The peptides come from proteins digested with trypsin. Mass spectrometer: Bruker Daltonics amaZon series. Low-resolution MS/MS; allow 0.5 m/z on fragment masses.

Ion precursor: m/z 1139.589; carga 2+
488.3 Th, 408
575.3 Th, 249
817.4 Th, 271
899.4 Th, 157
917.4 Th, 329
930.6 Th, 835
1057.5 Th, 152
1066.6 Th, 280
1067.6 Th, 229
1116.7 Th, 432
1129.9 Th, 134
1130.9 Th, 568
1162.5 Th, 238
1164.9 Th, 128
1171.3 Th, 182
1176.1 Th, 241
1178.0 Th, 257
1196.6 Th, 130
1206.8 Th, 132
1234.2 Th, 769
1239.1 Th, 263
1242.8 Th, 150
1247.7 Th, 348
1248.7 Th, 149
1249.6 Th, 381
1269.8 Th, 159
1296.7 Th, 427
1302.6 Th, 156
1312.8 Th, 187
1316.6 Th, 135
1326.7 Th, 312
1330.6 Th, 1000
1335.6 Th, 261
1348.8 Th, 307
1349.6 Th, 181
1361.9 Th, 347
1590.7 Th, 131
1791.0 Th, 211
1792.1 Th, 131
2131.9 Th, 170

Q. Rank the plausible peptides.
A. {"EDVIEFIANMSVLELSELVK": "high"}

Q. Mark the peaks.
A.
y4: 488.3
y5: 575.3
y7: 817.4
b8-H2O: 899.4
b8: 917.4
y8: 930.6
y10: 1116.7
precursor-H2O++: 1130.9
b10: 1162.5
y11: 1247.7
y11 13C: 1248.7
b11: 1249.6
b12-H2O: 1330.6
b12: 1348.8
b12 13C: 1349.6
y12: 1361.9
b14: 1590.7
b16: 1791.0
b16 13C: 1792.1